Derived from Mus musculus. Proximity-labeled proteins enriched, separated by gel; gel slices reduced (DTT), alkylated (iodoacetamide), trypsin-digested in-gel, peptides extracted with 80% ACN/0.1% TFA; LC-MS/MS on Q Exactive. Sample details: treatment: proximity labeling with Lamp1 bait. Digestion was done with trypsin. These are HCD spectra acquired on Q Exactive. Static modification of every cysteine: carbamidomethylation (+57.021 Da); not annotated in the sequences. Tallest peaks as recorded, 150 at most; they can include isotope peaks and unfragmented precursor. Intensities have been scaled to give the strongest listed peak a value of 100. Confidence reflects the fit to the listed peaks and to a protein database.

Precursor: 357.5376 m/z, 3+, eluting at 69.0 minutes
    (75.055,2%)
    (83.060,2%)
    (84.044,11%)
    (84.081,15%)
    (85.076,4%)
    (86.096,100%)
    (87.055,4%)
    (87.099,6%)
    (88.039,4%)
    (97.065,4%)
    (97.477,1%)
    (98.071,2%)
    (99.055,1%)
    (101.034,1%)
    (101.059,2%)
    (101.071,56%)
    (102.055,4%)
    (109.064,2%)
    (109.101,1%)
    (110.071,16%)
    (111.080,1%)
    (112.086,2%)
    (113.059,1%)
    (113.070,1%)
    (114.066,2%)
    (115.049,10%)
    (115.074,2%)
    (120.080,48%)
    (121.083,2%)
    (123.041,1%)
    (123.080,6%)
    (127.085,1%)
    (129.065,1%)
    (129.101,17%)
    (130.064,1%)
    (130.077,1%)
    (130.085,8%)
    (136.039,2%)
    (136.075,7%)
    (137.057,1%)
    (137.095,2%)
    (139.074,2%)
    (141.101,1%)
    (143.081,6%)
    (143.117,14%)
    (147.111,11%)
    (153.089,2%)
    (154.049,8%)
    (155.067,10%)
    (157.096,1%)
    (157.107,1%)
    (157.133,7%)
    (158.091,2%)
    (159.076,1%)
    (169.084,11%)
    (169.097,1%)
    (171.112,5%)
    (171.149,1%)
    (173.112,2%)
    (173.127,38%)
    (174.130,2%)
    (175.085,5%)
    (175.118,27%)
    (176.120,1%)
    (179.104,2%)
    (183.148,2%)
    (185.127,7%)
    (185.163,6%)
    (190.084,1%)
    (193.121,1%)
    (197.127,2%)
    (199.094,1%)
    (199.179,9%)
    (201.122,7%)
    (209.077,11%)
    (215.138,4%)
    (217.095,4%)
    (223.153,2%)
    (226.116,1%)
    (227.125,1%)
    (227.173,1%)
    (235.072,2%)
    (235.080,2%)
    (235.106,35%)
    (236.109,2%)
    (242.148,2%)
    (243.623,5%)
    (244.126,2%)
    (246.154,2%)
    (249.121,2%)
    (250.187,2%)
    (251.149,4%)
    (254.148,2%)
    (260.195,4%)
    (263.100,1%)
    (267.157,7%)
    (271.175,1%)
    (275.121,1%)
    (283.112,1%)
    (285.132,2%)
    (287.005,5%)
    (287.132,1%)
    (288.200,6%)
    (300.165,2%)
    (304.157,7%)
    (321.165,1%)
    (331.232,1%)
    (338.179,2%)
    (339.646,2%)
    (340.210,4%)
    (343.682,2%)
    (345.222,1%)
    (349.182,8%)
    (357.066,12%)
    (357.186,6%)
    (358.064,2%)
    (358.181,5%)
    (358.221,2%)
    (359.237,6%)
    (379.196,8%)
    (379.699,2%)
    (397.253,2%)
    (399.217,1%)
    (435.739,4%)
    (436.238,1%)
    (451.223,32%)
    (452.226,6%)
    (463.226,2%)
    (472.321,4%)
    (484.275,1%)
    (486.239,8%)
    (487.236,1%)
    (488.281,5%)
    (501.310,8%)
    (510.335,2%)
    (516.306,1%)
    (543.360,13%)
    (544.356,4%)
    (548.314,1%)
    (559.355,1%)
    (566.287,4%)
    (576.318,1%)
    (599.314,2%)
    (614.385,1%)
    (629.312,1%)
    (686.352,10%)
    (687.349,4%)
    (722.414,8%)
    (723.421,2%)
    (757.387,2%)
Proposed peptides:
- SLLASLHSSR (prob. 0.99)
Modifications: none; Formula: C45H79N15O15; Monoisotopic mass: 1069.5880 Da; Precursor error: +2.8 ppm; Bond coverage: 7 of 9; Source protein: E3 ubiquitin-protein ligase UBR4 (Ubr4, A2AN08); Residues: 2525-2534; Order not fixed by the main ion series: S1-L2
Fragment ions: 86.10 is immonium L/I; 173.13 is a2; 235.11 is y4-NH3++; 175.12 is y1; 110.07 is immonium H; 686.35 is y6; 379.20 is y7++; 349.18 is y3; 486.24 is y4; 722.41 is b7; 201.12 is b2; 87.10 is immonium L/I M+1; 243.62 is y4++; 687.35 is y6 M+1; 435.74 is y8++; 723.42 is b7 M+1; 158.09 is y1-NH3; 244.13 is y4++ M+1; 343.68 is y6++; 757.39 is y7; 174.13 is a2 M+1; 112.09 is immonium R-NH3; 338.18 is internal-SLH; 379.70 is y7++ M+1; 300.17 is y5++; 436.24 is y8++ M+1; 176.12 is y1 M+1; 157.11 is y1-H2O